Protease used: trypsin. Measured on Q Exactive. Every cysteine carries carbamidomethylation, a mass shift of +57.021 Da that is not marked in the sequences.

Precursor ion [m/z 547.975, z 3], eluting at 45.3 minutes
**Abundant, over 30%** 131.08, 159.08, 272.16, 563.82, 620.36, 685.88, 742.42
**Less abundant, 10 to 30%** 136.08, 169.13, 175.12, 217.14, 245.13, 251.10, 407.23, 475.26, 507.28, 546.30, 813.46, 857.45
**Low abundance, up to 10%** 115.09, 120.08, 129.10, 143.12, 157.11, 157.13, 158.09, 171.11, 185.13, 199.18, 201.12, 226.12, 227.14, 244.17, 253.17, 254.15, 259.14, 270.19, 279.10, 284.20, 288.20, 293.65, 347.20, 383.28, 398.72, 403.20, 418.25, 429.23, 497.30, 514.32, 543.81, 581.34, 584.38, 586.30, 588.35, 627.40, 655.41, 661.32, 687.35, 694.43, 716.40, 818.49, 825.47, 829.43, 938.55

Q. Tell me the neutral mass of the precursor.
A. 1640.903 Da; that is (m/z − 1.00728) times 3.

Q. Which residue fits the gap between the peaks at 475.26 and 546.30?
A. The gap equals 71.04 and corresponds to alanine (A), which has a residue mass of 71.04.

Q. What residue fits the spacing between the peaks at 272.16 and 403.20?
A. For a gap of 131.04, the match is methionine (M), with residue mass 131.04.

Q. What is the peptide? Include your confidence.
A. SALMLLRPVDAGAATR
Confidence: 99%

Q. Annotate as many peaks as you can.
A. 175.12 [y1]; 347.20 [y3]; 418.25 [y4]; 475.26 [y5]; 546.30 [y6]; 661.32 [y7]; 857.45 [y9]; 429.23 [y9^2]; 507.28 [y10^2]; 563.82 [y11^2]; 620.36 [y12^2]; 685.88 [y13^2]; 742.42 [y14^2]; 159.08 [b2]; 272.16 [b3]; 403.20 [b4]; 157.11 [y1-H2O]; 158.09 [y1-NH3]; 259.14 [y2-NH3]; 254.15 [b3-H2O]; 131.08 [a2]; 244.17 [a3]; 157.13 [int. AL-CO]; 185.13 [int. AL]; 217.14 [int. LM-CO]; 245.13 [int. LM]; 270.19 [int. LR]; 383.28 [int. LLR]; 514.32 [int. MLLR]